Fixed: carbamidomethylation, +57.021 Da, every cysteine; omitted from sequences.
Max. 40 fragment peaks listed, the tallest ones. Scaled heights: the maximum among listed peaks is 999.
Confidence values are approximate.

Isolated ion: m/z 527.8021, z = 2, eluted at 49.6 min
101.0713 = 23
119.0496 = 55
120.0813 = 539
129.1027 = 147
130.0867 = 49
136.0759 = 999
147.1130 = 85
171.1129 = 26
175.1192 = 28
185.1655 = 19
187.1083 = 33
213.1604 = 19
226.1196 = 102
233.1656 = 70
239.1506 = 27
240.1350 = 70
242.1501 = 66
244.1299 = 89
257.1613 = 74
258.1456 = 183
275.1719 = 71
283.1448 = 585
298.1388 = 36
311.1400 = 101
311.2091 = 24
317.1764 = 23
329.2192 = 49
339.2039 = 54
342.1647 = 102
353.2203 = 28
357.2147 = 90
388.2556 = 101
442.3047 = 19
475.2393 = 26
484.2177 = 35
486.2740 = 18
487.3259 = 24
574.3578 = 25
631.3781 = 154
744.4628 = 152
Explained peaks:
  147.1130 y1 +K
  275.1719 y2 +Q
  388.2556 y3 +L
  487.3259 y4 +V
  574.3578 y5 +S
  631.3781 y6 +G
  744.4628 y7 +I
  311.1400 b2 +YF
  129.1027 y1-H2O
  130.0867 y1-NH3
  257.1613 y2-H2O
  258.1456 y2-NH3
  283.1448 a2
  171.1129 internal-IG
  185.1655 internal-VL-CO
  187.1083 internal-SV
  213.1604 internal-VL
  226.1196 internal-GSV-H2O
  242.1501 internal-LQ
  244.1299 internal-GSV
  357.2147 internal-IGSV
  101.0713 immonium Q
  120.0813 immonium F
  136.0759 immonium Y
Interpretation: YFIGSVLQK (prob. 99%)
Mods: none; Elemental formula: C51H79N11O13; Precursor mass error: +3.6 ppm; Matched intensity: 85%; Backbone bonds with an ion: 7 of 8; Protein: AFP-like domain-containing protein (HMPREF9195_00789, A0AA87TF72); Protein positions: 353-361; Observed mass: 1053.590 Da; Order not shown by the fragments: Y1-F2

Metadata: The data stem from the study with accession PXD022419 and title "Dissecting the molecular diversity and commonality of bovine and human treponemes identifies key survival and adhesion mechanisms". Conditions of this sample: material: cell pellet. Peptides were produced with trypsin as the protease. Data acquired on Q Exactive.